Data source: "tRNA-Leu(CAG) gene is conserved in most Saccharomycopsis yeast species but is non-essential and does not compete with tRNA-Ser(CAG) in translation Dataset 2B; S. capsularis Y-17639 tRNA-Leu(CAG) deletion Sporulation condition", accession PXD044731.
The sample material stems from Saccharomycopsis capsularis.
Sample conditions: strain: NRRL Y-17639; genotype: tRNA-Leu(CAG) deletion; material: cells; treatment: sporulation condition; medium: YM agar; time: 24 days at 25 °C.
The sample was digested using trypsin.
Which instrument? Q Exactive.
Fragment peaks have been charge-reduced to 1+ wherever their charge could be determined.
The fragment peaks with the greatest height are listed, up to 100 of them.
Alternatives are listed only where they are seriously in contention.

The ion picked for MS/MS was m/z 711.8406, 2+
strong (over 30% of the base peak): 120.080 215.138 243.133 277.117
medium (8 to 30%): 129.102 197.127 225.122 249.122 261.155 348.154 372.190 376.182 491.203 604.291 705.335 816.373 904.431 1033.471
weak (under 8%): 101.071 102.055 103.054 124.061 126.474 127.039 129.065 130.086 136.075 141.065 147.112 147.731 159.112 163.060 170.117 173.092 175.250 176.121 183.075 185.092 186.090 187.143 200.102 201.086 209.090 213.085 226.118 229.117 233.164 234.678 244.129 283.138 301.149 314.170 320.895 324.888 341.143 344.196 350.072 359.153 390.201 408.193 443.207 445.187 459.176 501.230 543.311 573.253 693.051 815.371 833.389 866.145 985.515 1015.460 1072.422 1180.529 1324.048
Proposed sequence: FLDLDSNVEEGGK, probable, 95%
Precursor mass error: -0.6 ppm
Intensity explained: 43%
Bond coverage: 6 of 12
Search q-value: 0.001
Stretches of unproven order: F1-L2, L4-D5, S6-V8, E10-G12
Fragment annotation: immonium E = 102.055, immonium F = 120.080, y1-18 = 129.102, y1-17 = 130.086, y1 = 147.112, a2 = 233.164, y3-17 = 244.129, b2 = 261.155, int. SNV-18 = 283.138, int. SNV = 301.149, y4-18 = 372.190, b3 = 376.182, y4 = 390.201, y5-18 = 501.230, y11-17^2 = 573.253, b5 = 604.291, b8 = 904.431, b9-18 = 1015.460, b9 = 1033.471